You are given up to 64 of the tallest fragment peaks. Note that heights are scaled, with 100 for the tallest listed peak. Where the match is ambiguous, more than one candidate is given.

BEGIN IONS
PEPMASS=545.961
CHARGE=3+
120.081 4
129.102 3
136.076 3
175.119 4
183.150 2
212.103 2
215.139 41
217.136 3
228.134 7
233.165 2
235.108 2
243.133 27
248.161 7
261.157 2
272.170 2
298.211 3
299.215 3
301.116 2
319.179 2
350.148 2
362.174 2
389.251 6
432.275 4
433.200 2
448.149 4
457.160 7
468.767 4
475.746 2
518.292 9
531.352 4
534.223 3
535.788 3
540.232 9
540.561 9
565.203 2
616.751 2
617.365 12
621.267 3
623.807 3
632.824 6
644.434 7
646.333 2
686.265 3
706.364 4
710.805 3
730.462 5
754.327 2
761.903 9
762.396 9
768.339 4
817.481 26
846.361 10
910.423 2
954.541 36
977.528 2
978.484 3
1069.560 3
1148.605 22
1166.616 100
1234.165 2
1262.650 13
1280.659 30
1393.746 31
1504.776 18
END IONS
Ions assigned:
- y(1), 175.119
- y(3), 389.251
- y(4), 518.292
- y(5), 617.365
- y(7), 817.481
- y(8), 954.541
- y(9), 1069.560
- y(10), 1166.616
- y(11), 1280.659
- y(12), 1393.746
- y(13)^2, 761.903
- b(2), 243.133
- y(8)-18^2, 468.767
- y(10)-18, 1148.605
- y(11)-18, 1262.650
- y(13)-18, 1504.776
- a(2), 215.139
- internal NP, 212.103
- internal IN, 228.134
- internal PDH, 350.148
Putative IDs:
* LEINPDHSIVETLR	very strong
Modifications: none
Calculated monoisotopic mass: 1634.8628 Da
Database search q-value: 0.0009

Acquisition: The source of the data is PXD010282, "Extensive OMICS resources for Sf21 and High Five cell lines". Species in the dataset: Spodoptera frugiperda and Trichoplusia ni. Conditions of this sample: strain: High Five; material: cells; extract: tryptic peptides, high pH reversed-phase prefractionated; method: MaxQuant Andromeda peak list, HCD FTMS. The enzyme used for digestion was trypsin. These are deconvoluted peaks, so an ion of higher charge, the precursor included, can appear at its 1+ m/z.